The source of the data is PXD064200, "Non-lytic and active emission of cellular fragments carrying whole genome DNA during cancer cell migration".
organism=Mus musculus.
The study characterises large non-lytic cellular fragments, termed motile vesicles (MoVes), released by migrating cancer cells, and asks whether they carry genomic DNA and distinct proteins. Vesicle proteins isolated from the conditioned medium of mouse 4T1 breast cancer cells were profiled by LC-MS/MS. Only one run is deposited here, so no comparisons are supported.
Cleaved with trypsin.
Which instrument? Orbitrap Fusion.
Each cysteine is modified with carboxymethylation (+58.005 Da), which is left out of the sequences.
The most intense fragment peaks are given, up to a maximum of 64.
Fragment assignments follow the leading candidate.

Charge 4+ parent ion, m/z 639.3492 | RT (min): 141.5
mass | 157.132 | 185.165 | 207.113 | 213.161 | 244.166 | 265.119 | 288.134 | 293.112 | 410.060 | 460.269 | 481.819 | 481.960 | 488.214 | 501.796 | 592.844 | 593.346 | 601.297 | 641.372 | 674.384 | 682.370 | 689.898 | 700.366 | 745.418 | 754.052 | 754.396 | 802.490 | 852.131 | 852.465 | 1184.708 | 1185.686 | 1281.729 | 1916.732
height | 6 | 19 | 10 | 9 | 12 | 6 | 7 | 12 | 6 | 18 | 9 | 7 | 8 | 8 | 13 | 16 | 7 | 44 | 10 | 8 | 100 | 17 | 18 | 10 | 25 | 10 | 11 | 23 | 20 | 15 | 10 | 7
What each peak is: 244.166 [y2], 674.384 [y6], 802.490 [y7], 592.844 [y10^2], 1281.729 [y11], 641.372 [y11^2], 689.898 [y12^2], 460.269 [y12^3], 213.161 [b2], 700.366 [b6], 745.418 [y13-H2O^2], 185.165 [a2], 852.131 [precursor^3], 265.119 [YE-CO internal], 288.134 [TW internal], 293.112 [YE internal], 488.214 [TWEA internal], 593.346 [y10^2 M+1], 852.465 [precursor^3 M+1]
Hits:
* IVTWEAIAYEPPPWVKPFVSPK	90%
Mods: none; Calculated monoisotopic mass: 2553.3672 Da; Precursor mass error: +0.2 ppm; Cleavages seen: 8 of 21; Neutral mass: 2553.368 Da